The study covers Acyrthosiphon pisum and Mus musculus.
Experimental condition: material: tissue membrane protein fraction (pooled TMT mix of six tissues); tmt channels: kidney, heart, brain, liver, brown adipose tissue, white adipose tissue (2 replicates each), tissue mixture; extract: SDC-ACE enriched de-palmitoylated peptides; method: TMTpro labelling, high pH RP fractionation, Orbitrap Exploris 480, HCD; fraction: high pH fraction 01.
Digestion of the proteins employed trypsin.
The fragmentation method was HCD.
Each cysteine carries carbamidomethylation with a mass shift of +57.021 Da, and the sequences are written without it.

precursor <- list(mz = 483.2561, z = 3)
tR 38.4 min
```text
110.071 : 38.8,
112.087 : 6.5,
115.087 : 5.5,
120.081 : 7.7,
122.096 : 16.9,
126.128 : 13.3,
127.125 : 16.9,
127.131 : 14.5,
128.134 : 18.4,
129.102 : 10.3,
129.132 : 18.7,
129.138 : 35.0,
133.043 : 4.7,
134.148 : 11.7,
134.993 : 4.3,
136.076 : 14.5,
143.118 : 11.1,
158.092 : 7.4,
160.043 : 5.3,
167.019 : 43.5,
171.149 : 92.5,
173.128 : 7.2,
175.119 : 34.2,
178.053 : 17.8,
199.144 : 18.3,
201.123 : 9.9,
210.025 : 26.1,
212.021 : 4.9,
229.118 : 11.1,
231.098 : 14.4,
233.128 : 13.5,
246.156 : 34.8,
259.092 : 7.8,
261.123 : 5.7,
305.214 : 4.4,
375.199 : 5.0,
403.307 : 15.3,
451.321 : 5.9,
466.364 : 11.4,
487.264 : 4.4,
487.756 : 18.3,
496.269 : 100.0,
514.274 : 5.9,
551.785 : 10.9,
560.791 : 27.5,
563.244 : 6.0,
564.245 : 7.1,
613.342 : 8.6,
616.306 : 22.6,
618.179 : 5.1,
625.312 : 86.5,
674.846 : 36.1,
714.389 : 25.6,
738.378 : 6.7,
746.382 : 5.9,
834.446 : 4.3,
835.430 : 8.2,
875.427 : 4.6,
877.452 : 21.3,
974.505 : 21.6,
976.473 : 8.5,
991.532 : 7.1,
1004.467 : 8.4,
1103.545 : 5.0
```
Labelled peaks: 175.12 -> y1, 246.16 -> y2, 375.20 -> y3, 991.53 -> y8, 496.27 -> y8(2+), 560.79 -> y9(2+), 625.31 -> y10(2+), 674.85 -> y11(2+), 199.14 -> b2, 158.09 -> y1-17, 514.27 -> y4-17, 613.34 -> y5-17, 714.39 -> y6-17, 877.45 -> y7-17, 974.51 -> y8-17, 487.26 -> y8-18(2+), 487.76 -> y8-17(2+), 1103.55 -> y9-17, 551.79 -> y9-18(2+), 616.31 -> y10-18(2+), 171.15 -> a2, 173.13 -> int(TV-28), 201.12 -> int(TV), 229.12 -> int(VE), 231.10 -> int(EE-28), 233.13 -> int(PY-28), 259.09 -> int(EE), 261.12 -> int(PY), 746.38 -> int(PYTVRE), 112.09 -> imm. R-17, 136.08 -> imm. Y
Candidates:
1. VVEEPYTVREAR - almost certain
Modifications: none; Chemical formula: C63H102N18O21; Monoisotopic mass: 1446.7467 Da; Bonds covered: 7 of 11; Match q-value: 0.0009; Protein: Clustered mitochondria protein homolog (Cluh, Q5SW19); Protein positions: 118-129